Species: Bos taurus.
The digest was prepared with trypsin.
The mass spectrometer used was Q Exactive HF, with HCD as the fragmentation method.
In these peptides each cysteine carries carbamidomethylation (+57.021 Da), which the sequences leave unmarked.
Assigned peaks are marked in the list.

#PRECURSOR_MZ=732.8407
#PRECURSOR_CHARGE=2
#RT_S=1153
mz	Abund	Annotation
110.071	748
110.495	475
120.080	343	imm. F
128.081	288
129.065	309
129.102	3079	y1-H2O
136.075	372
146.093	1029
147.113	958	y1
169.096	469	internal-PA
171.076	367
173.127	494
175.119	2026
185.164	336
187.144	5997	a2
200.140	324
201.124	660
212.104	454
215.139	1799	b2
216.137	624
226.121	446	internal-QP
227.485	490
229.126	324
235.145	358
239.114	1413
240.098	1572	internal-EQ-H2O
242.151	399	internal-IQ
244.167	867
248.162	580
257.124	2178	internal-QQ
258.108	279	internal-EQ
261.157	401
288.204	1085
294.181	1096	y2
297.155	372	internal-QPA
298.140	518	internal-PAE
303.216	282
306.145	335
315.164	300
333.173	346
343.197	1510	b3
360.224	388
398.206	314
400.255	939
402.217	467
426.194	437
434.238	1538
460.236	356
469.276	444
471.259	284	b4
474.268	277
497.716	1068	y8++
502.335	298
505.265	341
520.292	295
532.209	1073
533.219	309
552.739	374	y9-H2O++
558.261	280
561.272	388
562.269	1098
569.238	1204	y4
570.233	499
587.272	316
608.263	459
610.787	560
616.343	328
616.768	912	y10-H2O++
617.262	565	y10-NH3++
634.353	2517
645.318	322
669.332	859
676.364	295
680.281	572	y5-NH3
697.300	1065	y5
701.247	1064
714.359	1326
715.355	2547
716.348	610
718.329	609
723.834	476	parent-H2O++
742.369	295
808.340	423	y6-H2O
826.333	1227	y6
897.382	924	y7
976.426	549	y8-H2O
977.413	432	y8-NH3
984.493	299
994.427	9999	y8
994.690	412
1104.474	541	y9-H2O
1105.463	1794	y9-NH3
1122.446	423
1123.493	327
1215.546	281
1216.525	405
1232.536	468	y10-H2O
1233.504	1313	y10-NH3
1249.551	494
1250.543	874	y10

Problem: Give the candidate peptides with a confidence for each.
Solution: TIQQPAEQCDFK - 0.99

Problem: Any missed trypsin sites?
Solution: No.

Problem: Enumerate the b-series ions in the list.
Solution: b2, b3 and b4.